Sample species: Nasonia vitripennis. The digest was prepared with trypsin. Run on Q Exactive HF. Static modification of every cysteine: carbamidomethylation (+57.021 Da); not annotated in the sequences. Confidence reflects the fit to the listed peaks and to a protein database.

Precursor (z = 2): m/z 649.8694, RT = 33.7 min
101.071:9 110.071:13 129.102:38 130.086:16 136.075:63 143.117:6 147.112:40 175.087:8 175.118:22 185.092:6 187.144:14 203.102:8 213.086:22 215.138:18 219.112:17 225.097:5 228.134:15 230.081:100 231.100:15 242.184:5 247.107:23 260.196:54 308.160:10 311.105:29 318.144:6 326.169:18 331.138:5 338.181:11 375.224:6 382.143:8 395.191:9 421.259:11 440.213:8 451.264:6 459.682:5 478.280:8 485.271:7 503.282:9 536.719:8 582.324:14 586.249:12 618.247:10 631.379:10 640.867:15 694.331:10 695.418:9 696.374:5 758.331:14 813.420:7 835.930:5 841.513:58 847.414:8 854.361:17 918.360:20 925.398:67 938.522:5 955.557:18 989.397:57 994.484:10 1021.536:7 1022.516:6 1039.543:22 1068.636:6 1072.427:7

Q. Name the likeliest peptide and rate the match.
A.
  ETLNPIKQDIK - 0.99

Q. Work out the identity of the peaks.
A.
ion	m/z
imm. Q	101.071
y1-H2O	129.102
y1-NH3	130.086
y1	147.112
a2	203.102
b2-H2O	213.086
b2	231.100
y2-H2O	242.184
y2	260.196
b3-H2O	326.169
y3	375.224
y7++	421.259
b4-H2O	440.213
y8++	478.280
y4-H2O	485.271
y4	503.282
int(PIKQD)	582.324
y5	631.379
prec-H2O++	640.867
y7	841.513
y8-NH3	938.522
y8	955.557
b9-H2O	1021.536
b9-NH3	1022.516
b9	1039.543
y9	1068.636

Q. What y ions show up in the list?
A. y1, y2, y3, y4, y5, y7, y8 and y9.

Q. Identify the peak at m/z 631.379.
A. m/z 631.379: y5, the last 5 residues (KQDIK), charge 1+.

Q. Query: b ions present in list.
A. b2 and b9.

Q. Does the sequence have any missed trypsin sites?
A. Yes, 1: after K7.